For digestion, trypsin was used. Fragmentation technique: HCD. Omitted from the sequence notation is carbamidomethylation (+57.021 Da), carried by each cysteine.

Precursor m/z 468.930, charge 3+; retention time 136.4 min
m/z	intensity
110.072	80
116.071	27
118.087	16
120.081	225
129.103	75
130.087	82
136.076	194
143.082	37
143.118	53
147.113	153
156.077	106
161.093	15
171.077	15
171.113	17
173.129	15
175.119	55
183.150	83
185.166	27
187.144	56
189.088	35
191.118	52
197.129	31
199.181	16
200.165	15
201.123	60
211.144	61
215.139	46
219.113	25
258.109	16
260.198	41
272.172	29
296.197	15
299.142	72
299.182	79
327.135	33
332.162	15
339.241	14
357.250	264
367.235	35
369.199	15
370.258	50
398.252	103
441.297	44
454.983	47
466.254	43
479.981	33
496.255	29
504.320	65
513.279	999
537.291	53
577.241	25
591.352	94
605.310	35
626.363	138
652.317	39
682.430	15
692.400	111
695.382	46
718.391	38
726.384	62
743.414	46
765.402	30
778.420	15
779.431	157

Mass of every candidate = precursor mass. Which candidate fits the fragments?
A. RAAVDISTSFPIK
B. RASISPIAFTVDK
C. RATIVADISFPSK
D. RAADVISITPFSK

Result: A, RAAVDISTSFPIK. Matching the b and y ions to the spectrum gives 11 for A, 1 for B, 1 for C and 6 for D.

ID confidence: 90%
Annotation: 120.081 F immonium, 129.103 y1-H2O, 130.087 y1-NH3, 143.082 internal AA, 143.118 internal AV-CO, 147.113 y1, 161.093 internal ST-CO, 171.077 internal ST-H2O, 171.113 internal AV, 173.129 internal IS-CO, 183.150 internal PI-CO, 189.088 internal ST, 191.118 b4-NH3++, 201.123 internal IS, 211.144 internal PI, 260.198 y2, 299.182 b3, 332.162 internal SFP, 339.241 y3-H2O, 357.250 y3, 370.258 a4, 398.252 b4, 496.255 b5-NH3, 504.320 y4, 513.279 b5, 591.352 y5, 626.363 b6, 692.400 y6, 695.382 b7-H2O, 779.431 y7